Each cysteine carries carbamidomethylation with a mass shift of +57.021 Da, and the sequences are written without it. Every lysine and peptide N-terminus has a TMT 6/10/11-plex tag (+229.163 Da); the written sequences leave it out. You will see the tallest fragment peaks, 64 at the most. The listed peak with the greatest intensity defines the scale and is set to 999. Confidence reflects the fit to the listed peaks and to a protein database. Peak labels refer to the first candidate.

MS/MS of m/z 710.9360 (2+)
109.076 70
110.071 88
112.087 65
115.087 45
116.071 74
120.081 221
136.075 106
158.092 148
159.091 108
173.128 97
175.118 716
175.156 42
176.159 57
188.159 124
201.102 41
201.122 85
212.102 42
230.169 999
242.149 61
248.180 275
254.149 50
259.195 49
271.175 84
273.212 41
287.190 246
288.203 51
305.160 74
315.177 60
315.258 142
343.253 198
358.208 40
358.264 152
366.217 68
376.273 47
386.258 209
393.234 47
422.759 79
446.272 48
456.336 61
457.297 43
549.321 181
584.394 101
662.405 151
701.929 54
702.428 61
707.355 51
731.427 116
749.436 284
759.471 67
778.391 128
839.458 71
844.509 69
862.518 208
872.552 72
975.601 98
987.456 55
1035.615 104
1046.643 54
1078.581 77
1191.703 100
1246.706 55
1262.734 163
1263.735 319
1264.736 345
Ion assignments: 175.12 -> y1; 288.20 -> y2; 446.27 -> y4; 759.47 -> y7; 872.55 -> y8; 1035.62 -> y9; 287.19 -> b1; 386.26 -> b2; 549.32 -> b3; 662.41 -> b4; 749.44 -> b5; 862.52 -> b6; 975.60 -> b7; 1046.64 -> b8; 158.09 -> y1-NH3; 271.18 -> y2-NH3; 358.21 -> y3-NH3; 731.43 -> b5-H2O; 844.51 -> b6-H2O; 259.20 -> a1; 358.26 -> a2; 701.93 -> parent-H2O++; 702.43 -> parent-NH3++; 173.13 -> int LS-CO; 201.12 -> int LS; 112.09 -> imm(R-NH3); 136.08 -> imm(Y); 230.17 -> tag ion
Candidate: GVYLSLLASLR [almost certain, 99%]
Chemical formula: C63[13C]4H114N15[15N]O17; Monoisotopic mass: 1419.8652 Da; Explained intensity: 56%; Backbone bonds with an ion: 10 of 10; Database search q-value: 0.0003; Neutral mass: 1419.857 Da; Residues whose order the peaks leave open: none

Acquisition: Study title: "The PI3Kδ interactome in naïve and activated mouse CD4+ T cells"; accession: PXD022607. The sample originates from Mus musculus. Experimental condition: material: CD4+ T cell blasts; extract: streptavidin affinity purification; mixed: p110δ-AviTag vs control pull-down, unstimulated vs TCR-stimulated. Protease for the digest: trypsin. Instrument: Q Exactive Plus; fragmentation: HCD.